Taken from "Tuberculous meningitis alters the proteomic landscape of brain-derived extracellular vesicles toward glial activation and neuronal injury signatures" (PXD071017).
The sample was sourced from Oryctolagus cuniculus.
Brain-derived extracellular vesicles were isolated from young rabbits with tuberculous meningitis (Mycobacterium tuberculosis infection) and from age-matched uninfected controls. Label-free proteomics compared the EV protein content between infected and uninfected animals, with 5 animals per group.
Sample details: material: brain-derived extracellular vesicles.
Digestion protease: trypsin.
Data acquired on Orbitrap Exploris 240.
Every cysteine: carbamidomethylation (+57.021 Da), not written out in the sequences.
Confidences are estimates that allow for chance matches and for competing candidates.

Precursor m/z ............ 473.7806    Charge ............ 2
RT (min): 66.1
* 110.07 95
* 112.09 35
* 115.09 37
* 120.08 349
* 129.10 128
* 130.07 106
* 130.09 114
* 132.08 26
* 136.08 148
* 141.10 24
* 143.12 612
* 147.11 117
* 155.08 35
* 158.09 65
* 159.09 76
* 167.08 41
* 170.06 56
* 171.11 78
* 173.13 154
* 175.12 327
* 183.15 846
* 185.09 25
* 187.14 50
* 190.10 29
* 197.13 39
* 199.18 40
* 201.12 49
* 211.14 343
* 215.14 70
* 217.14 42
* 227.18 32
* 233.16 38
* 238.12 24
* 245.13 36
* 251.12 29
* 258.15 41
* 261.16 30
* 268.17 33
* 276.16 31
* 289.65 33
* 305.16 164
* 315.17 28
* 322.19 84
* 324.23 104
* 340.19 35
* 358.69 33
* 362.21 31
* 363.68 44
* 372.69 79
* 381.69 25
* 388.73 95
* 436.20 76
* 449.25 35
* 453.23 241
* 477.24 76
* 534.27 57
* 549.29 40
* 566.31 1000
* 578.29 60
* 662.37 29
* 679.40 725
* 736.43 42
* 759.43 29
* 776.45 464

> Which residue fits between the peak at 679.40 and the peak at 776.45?
For a gap of 97.05, the match is proline (P), with residue mass 97.05.

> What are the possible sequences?
GLPLLMFR
Estimated confidence: near certain

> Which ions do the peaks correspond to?
y1 = 175.12, y2 = 322.19, y3 = 453.23, y4 = 566.31, y5 = 679.40, y6 = 776.45, y6^2+ = 388.73, b2 = 171.11, b3 = 268.17, y1-NH3 = 158.09, y2-NH3 = 305.16, y3-NH3 = 436.20, y4-NH3 = 549.29, y5-NH3 = 662.37, y6-NH3 = 759.43, a2 = 143.12, internal LP-CO = 183.15, internal LL-CO = 199.18, internal LP = 211.14, internal LM-CO = 217.14, internal LL = 227.18, internal LM = 245.13, internal LPL = 324.23, immonium R-NH3 = 112.09, immonium F = 120.08

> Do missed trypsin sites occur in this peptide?
The peptide contains none.

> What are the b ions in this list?
b2 and b3.

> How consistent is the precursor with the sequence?
A theoretical m/z of 473.7808 puts the error at -0.4 ppm.

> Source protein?
D-3-phosphoglycerate dehydrogenase (PHGDH, G1SPL1), residues 502 to 509.